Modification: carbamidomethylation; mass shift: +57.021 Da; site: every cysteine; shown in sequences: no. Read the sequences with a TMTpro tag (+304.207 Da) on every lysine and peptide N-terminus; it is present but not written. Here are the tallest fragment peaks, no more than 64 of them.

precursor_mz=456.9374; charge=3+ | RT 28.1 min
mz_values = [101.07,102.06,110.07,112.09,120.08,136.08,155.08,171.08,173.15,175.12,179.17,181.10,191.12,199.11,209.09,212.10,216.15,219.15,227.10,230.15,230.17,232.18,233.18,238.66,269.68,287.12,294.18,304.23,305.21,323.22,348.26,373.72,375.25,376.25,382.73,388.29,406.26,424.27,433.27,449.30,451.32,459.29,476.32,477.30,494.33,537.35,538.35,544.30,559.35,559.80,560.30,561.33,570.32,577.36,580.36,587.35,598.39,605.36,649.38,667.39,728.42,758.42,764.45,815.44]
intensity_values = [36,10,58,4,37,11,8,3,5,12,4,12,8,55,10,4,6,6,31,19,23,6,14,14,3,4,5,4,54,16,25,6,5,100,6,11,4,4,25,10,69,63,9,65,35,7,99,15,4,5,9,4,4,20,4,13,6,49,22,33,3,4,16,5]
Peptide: ATQPESK (firm)
Modifications: only the fixed ones | Elemental formula: C47[13C]14H103N11[15N]4O19 | Theoretical neutral mass: 1367.7906 Da | Mass error: -0.1 ppm | Bond coverage: 6 of 6 | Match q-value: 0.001 | Protein match: 14-3-3 protein beta/alpha (YWHAB, P31946) | Position in protein: 111-117 | Protein's organism: Homo sapiens | Precursor neutral mass: 1367.790 Da | Peptide ends: one end was not made by the enzyme | Stretches of unproven order: none
Fragment annotation: {"101.07": "imm Q", "102.06": "imm E", "199.11": "internal PE-CO", "209.09": "internal PE-H2O", "227.10": "internal PE", "269.68": "y2^2", "305.21": "whole tag", "348.26": "a1", "373.72": "y4-H2O^2", "376.25": "b1", "382.73": "y4^2", "449.30": "a2", "451.32": "y1", "459.29": "b2-H2O", "477.30": "b2", "538.35": "y2", "577.36": "a3", "587.35": "b3-H2O", "605.36": "b3", "649.38": "y3-H2O", "667.39": "y3", "764.45": "y4"}

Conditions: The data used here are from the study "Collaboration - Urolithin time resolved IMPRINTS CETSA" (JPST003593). Species of origin: Homo sapiens. Conditions of this sample: strain: HEK293; material: cells; fraction: 8. Digestion was done with trypsin. The instrument was Q Exactive, and the fragmentation method was HCD.